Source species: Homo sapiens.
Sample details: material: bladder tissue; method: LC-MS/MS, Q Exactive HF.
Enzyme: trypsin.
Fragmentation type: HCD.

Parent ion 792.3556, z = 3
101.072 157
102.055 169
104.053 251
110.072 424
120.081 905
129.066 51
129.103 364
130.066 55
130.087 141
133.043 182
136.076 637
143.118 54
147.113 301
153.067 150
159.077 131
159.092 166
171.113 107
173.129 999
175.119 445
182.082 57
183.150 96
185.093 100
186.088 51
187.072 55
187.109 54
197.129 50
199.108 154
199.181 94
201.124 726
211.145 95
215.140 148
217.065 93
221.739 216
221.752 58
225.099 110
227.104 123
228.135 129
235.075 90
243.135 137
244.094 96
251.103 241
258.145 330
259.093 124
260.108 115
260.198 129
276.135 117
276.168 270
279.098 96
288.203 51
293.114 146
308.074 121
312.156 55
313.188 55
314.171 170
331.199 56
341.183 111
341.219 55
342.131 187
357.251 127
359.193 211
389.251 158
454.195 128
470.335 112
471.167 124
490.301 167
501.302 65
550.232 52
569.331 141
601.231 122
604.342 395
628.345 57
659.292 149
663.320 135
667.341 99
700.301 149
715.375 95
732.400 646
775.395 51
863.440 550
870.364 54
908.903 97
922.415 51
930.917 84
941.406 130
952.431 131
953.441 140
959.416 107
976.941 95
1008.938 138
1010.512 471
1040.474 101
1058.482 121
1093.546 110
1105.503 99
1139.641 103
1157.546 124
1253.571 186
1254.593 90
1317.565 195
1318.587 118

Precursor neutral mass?
Taking the proton mass 1.00728 off the m/z and then multiplying by 3 gives 2374.045 Da.

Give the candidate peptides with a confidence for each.
SLGTPEDGMAVC[Carbamidomethyl]M[Oxidation]FMQNTLTR, probability 0.99

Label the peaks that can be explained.
y1 = 175.119; y2 = 276.168; y3 = 389.251; y4 = 490.301; y5 = 604.342; y6 = 732.400; y7 = 863.440; y8 = 1010.512; y9 = 1157.546; y10(2+) = 659.292; y17(2+) = 1008.938; b2 = 201.124; b3 = 258.145; b4 = 359.193; b10 = 959.416; b11 = 1058.482; y6-17 = 715.375; y9-64 = 1093.546; y10-64 = 1253.571; y17-64(2+) = 976.941; b4-18 = 341.183; b9-18 = 870.364; b10-18 = 941.406; b11-18 = 1040.474; a2 = 173.129; a4 = 331.199; int LG-28 = 143.118; int GT = 159.077; int LG = 171.113; int TL-18 = 197.129; int TP = 199.108; int TL = 215.140; int PE = 227.104; int VC[Carbamidomethyl] = 260.108; int C[Carbamidomethyl]M[Oxidation] = 308.074; int PED = 342.131; int PEDGMA = 601.231; imm(Q) = 101.072; imm(E) = 102.055; imm(M) = 104.053; imm(F) = 120.081; imm(C(cam)) = 133.043

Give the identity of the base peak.
At m/z 173.129 the ion is a2, which denotes the first 2 residues (SL), charge 1+, minus CO.

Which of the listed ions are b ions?
b2, b3, b4, b10 and b11.